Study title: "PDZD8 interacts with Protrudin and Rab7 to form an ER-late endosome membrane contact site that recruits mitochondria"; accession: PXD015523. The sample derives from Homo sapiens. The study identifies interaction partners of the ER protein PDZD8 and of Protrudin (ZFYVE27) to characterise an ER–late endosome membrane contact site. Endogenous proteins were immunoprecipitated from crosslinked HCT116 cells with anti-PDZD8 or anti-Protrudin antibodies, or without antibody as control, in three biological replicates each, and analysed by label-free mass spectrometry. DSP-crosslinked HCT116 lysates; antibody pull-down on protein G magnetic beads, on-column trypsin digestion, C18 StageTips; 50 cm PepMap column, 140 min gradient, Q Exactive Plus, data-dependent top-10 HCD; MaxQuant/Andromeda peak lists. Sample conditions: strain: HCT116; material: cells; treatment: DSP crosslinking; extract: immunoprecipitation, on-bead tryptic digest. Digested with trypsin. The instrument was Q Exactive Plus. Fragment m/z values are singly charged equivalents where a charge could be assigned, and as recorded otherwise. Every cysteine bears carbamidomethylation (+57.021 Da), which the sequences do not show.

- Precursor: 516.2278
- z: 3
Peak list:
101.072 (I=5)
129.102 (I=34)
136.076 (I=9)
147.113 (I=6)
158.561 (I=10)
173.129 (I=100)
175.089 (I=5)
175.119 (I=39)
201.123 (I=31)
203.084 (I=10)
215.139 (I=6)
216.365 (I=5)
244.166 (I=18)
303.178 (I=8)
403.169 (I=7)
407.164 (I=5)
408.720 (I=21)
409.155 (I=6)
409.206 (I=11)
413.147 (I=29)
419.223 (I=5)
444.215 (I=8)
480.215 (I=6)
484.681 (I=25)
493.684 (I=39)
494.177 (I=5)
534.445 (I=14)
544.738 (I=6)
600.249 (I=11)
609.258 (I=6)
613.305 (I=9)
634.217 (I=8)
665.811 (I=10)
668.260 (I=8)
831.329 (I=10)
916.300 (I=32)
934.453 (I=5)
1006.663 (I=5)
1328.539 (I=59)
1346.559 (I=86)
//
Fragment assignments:
| m/z | ion |
|---|---|
| 175.119 | y_1 +R |
| 303.178 | y_3 +GA |
| 668.260 | y_6 +DM[Dioxidation]S |
| 831.329 | y_7 +Y |
| 480.215 | y_8^2 +K |
| 544.738 | y_9^2 +E |
| 609.258 | y_10^2 +E |
| 1346.559 | y_11 +E |
| 201.123 | b_2 +SL |
| 407.164 | y_7-H2O^2 |
| 600.249 | y_10-H2O^2 |
| 1328.539 | y_11-H2O |
| 173.129 | a_2 |
| 136.076 | imm(Y) |
Suggested sequence: SLEEEKYDM[Dioxidation]SGAR
Certainty: 0.90
Also possible: none
Mods: dioxidation on M9
Monoisotopic mass: 1545.6617 Da
Error: -0.1 ppm
Matched intensity: 53%
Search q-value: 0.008
Source protein: Caspase-14 (CASP14, P31944)
Location: 6-18
Observed mass: 1545.662 Da
Order not shown by the fragments: S1-L2, D8-S10, G11-A12